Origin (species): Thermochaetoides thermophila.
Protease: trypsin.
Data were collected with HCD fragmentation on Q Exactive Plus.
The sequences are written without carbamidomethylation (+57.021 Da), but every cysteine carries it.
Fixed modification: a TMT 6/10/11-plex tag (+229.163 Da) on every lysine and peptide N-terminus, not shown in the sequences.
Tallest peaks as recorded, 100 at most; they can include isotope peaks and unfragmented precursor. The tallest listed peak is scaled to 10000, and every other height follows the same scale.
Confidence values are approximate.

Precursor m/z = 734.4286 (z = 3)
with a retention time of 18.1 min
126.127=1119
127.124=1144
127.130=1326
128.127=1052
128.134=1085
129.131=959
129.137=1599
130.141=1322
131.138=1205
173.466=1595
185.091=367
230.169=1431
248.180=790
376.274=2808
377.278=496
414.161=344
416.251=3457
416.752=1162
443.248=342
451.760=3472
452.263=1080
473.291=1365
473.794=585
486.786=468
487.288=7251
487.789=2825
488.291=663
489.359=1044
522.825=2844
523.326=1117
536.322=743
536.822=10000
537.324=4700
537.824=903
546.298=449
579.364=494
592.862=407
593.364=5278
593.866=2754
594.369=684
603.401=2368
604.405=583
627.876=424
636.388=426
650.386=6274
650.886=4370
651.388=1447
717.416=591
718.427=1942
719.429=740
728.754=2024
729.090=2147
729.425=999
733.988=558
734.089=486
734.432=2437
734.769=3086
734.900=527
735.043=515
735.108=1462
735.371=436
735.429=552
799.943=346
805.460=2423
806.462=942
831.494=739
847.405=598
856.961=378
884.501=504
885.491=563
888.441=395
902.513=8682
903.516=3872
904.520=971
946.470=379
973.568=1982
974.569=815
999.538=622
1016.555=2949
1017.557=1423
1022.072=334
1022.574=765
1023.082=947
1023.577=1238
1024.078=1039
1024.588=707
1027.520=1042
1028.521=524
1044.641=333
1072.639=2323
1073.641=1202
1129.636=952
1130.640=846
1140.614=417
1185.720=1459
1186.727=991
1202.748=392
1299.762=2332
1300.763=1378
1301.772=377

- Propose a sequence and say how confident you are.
  1. KEDAAVLNPSDNLK: 99%

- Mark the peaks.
  y(1)	376.274
y(2)	489.359
y(3)	603.401
y(4)	718.427
y(5)	805.460
y(6)	902.513
y(6) 2+	451.760
y(7)	1016.555
y(8)	1129.636
b(3)	831.494
b(3) 2+	416.251
b(5)	973.568
b(5) 2+	487.288
b(6)	1072.639
b(6) 2+	536.822
b(7)	1185.720
b(7) 2+	593.364
b(8)	1299.762
b(8) 2+	650.386
b(11) 2+	799.943
b(12) 2+	856.961
y(6)-H2O	884.501
y(6)-NH3 2+	443.248
a(6)	1044.641
prec-NH3 3+	728.754
prec 3+	734.432
int. PS	185.091
int. NPSD	414.161
intact tag	230.169
tag reporter	126.127
tag reporter	127.124
tag reporter	127.130
tag reporter	128.127
tag reporter	128.134
tag reporter	129.131
tag reporter	129.137
tag reporter	130.141
tag reporter	131.138
y(1) iso1	377.278
b(3) 2+ iso1	416.752
y(6) 2+ iso1	452.263
b(5) 2+ iso1	487.789
b(5) 2+ iso2	488.291
b(6) 2+ iso1	537.324
b(6) 2+ iso2	537.824
b(7) 2+ iso1	593.866
b(7) 2+ iso2	594.369
y(3) iso1	604.405
b(8) 2+ iso1	650.886
b(8) 2+ iso2	651.388
y(4) iso1	719.429
prec-NH3 3+ iso1	729.090
prec-NH3 3+ iso2	729.425
prec 3+ iso1	734.769
prec 3+ iso2	735.108
y(5) iso1	806.462
y(6) iso1	903.516
y(6) iso2	904.520
b(5) iso1	974.569
y(7) iso1	1017.557
b(6) iso1	1073.641
y(8) iso1	1130.640
b(7) iso1	1186.727
b(8) iso1	1300.763
b(8) iso2	1301.772

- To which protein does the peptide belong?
  Putative ADP-ribosylation factor-binding protein (CTHT_0017470, G0S2J7, Chaetomium thermophilum), residues 172 to 185.

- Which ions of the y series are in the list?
  y1, y2, y3, y4, y5, y6, y7 and y8.

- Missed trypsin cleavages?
  Yes, 1; the enzyme did not cut after K1.

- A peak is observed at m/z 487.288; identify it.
  The peak at m/z 487.288 belongs to b(5) 2+, i.e. the first 5 residues (KEDAA), charge 2+.